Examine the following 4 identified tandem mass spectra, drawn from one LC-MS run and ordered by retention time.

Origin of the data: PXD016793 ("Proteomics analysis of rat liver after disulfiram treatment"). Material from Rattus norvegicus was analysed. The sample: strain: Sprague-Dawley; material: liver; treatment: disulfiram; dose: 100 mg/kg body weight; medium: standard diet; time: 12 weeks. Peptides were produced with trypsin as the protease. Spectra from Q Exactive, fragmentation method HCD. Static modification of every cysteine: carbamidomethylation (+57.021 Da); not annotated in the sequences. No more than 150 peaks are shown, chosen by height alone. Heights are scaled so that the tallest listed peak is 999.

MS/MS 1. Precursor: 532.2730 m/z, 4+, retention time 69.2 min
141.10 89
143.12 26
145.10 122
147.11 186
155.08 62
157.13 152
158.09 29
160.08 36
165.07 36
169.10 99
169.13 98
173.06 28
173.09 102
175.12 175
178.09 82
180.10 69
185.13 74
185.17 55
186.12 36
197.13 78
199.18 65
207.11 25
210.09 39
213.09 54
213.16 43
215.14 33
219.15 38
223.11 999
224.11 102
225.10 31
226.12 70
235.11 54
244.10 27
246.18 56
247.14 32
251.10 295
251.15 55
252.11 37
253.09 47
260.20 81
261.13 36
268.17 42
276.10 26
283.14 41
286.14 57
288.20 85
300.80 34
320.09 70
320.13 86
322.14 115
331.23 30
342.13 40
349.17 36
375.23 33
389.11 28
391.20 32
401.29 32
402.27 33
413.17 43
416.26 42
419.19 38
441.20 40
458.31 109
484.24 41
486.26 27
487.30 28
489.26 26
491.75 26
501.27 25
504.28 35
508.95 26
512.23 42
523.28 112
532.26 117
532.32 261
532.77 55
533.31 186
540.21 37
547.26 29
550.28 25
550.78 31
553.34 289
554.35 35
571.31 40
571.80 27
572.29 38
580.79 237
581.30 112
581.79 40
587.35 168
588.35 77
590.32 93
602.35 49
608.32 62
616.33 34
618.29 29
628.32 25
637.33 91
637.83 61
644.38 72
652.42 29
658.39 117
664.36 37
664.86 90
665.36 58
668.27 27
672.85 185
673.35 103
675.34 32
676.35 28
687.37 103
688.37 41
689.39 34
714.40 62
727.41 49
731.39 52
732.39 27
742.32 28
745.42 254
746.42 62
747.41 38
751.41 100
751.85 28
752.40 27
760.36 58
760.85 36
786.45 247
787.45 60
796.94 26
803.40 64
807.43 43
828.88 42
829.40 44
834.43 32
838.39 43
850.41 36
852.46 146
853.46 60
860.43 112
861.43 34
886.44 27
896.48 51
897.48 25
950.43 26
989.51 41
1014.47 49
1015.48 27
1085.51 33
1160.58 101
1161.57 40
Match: ATALLHSAEDQHTYNVTVR 90%
Assignments:
* 145.10 = a(2)
* 155.08 = b(2)-H2O
* 158.09 = y(1)-NH3
* 173.09 = b(2)
* 175.12 = y(1)
* 226.12 = b(3)-H2O
* 375.23 = y(3)
* 486.26 = y(8)-H2O^2
* 550.28 = y(9)-H2O^2
* 550.78 = y(9)-NH3^2
* 571.31 = y(5)-NH3
* 618.29 = b(17)^3
* 628.32 = y(16)^3
* 747.41 = b(8)-H2O
* 751.41 = y(6)
* 751.85 = y(13)-NH3^2
* 760.36 = y(13)^2
* 760.85 = y(13)^2+i
* 828.88 = y(14)^2
* 852.46 = y(7)
* 853.46 = y(7)+i
* 989.51 = y(8)
Looks chimeric with: DGM[Oxidation]SAEGLLR/2 at m/z 532.76, with b(2) 173.06, y(2) 288.20, b(3) 320.09, y(3) 401.29, y(4) 458.31, y(5) 587.35, y(6) 658.39, y(7) 745.42

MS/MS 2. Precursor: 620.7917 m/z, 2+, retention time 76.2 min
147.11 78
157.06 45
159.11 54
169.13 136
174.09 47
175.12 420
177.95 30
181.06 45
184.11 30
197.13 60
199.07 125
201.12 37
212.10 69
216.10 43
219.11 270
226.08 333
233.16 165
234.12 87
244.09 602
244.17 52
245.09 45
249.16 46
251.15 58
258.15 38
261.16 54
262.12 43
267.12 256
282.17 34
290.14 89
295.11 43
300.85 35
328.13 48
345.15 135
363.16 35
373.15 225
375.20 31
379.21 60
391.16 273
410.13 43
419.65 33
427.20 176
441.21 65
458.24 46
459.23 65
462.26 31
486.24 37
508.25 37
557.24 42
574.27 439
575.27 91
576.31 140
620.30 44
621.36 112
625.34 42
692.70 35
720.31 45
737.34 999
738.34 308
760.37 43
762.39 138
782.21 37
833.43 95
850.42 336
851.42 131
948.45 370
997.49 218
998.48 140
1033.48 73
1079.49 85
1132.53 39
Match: ENFIYFHDR 99%
Assignments:
* 175.12 = y(1)
* 216.10 = a(2)
* 226.08 = b(2)-H2O
* 233.16 = int FI-CO
* 234.12 = int NF-CO
* 244.09 = b(2)
* 245.09 = b(2)+i
* 261.16 = int FI
* 262.12 = int NF
* 290.14 = y(2)
* 363.16 = a(3)
* 373.15 = b(3)-H2O
* 375.20 = int NFI
* 391.16 = b(3)
* 427.20 = y(3)
* 486.24 = b(4)-H2O
* 557.24 = y(4)-NH3
* 574.27 = y(4)
* 720.31 = y(5)-NH3
* 737.34 = y(5)
* 738.34 = y(5)+i
* 850.42 = y(6)
* 851.42 = y(6)+i
* 997.49 = y(7)
Looks chimeric with: YMDAWNTVSR/2 at m/z 621.78, with b(2) 295.11, y(5) 576.31, y(6) 762.39, y(7) 833.43, y(8) 948.45, y(9) 1079.49

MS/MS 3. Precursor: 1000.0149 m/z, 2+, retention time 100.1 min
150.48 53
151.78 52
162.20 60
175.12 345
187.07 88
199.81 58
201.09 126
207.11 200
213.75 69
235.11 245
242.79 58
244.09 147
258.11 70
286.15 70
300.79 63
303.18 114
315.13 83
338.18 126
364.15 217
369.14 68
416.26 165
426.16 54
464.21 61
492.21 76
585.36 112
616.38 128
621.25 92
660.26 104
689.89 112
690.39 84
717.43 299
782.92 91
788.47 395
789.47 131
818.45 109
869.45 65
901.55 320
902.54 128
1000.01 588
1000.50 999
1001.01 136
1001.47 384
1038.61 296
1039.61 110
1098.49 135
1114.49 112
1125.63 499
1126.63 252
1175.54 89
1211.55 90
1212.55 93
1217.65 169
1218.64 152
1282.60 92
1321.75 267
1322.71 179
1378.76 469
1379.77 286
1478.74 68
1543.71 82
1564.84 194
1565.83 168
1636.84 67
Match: YAEAGEGPVSHLATTVLQR 99%
Assignments:
* 175.12 = y(1)
* 187.07 = int GE
* 201.09 = int AE
* 207.11 = a(2)
* 235.11 = b(2)
* 244.09 = int GEG
* 258.11 = int EAG
* 286.15 = y(2)-NH3
* 303.18 = y(2)
* 315.13 = int AGEG
* 338.18 = int SHL
* 364.15 = b(3)
* 416.26 = y(3)
* 492.21 = b(5)
* 616.38 = y(5)
* 621.25 = b(6)
* 660.26 = b(7)-H2O
* 689.89 = y(13)^2
* 690.39 = y(13)^2+i
* 717.43 = y(6)
* 782.92 = y(15)^2
* 788.47 = y(7)
* 789.47 = y(7)+i
* 818.45 = y(16)^2
* 901.55 = y(8)
* 1000.01 = p^2
* 1038.61 = y(9)
* 1098.49 = b(11)
* 1125.63 = y(10)
* 1126.63 = y(10)+i
* 1211.55 = b(12)
* 1212.55 = b(12)+i
* 1282.60 = b(13)
* 1321.75 = y(12)
* 1378.76 = y(13)
* 1379.77 = y(13)+i
* 1564.84 = y(15)

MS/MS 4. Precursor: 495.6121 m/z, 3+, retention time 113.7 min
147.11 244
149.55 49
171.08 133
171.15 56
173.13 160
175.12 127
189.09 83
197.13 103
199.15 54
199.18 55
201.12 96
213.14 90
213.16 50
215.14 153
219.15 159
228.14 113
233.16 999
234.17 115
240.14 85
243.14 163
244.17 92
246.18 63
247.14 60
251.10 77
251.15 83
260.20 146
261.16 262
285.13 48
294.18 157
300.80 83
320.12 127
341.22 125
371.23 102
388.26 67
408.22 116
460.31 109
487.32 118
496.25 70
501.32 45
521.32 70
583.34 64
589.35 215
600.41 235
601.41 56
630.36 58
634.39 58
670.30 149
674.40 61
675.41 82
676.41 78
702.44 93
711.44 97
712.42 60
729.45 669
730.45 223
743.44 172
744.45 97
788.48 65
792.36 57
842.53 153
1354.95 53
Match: [Gln->pyro-Glu]-QKTEAELLELTVK 90%
Assignments:
* 147.11 = y(1)
* 240.14 = b(2)
* 246.18 = y(2)
* 460.31 = y(4)
* 589.35 = y(5)
* 670.30 = b(6)
* 702.44 = y(6)